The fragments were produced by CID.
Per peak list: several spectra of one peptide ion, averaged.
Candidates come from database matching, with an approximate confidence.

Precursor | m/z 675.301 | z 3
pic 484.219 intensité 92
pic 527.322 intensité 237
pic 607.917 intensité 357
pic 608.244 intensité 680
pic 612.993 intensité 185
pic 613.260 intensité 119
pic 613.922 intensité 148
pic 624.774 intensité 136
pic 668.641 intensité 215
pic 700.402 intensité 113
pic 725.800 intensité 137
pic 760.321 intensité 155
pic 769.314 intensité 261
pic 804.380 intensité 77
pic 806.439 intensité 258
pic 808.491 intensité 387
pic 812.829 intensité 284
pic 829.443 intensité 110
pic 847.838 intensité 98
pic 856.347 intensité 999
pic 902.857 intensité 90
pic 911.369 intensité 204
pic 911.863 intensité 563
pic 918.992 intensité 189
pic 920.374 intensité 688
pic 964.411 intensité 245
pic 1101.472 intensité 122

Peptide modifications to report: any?
The answer is no.

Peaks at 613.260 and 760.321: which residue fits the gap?
With a residue mass of 147.068, phenylalanine (F) matches the gap of 147.061.

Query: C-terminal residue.
Arginine, symbol R.

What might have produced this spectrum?
AIQSSSSDFHGFFEHDGR [firm]

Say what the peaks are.
484.219 [y4+], 613.260 [y5+], 760.321 [y6+], 964.411 [y8+], 1101.472 [y9+], 624.774 [y10++], 725.800 [y12++], 769.314 [y13++], 812.829 [y14++], 856.347 [y15++], 920.374 [y16++], 613.922 [y16+++], 847.838 [y15-NH3++], 911.369 [y16-H2O++], 911.863 [y16-NH3++]